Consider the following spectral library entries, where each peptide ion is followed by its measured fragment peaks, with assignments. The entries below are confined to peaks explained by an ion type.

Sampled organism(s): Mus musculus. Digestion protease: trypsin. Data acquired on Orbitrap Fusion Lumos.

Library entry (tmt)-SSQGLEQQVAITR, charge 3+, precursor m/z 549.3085
143.118  53 (int GL-CO)
158.093  44 (y1-NH3)
171.113  44 (int GL)
175.119  186 (y1)
215.139  33 (int IT)
230.171  161 (cleaved tag)
240.098  209 (int EQ-H2O)
257.125  51 (int QQ)
258.109  38 (int EQ)
259.140  127 (y2-NH3)
276.167  133 (y2)
299.172  32 (int QGL)
317.203  61 (b1)
372.225  26 (y3-NH3)
376.240  30 (a2)
386.224  27 (b2-H2O)
389.251  119 (y3)
399.236  35 (y7-H2O(2+))
404.235  104 (b2)
460.288  440 (y4)
504.299  62 (a3)
532.293  249 (b3)
559.357  335 (y5)
561.320  81 (a4)
571.304  27 (b4-H2O)
572.288  51 (b4-NH3)
589.315  999 (b4)
669.405  26 (y6-H2O)
670.389  72 (y6-NH3)
674.404  234 (a5)
687.415  229 (y6)
702.399  382 (b5)
798.447  100 (y7-NH3)
803.446  68 (a6)
815.474  160 (y7)
831.441  233 (b6)
926.504  32 (y8-H2O)
927.495  31 (y8-NH3)
944.516  98 (y8)
959.500  61 (b7)
Assignment confidence: secure, 99%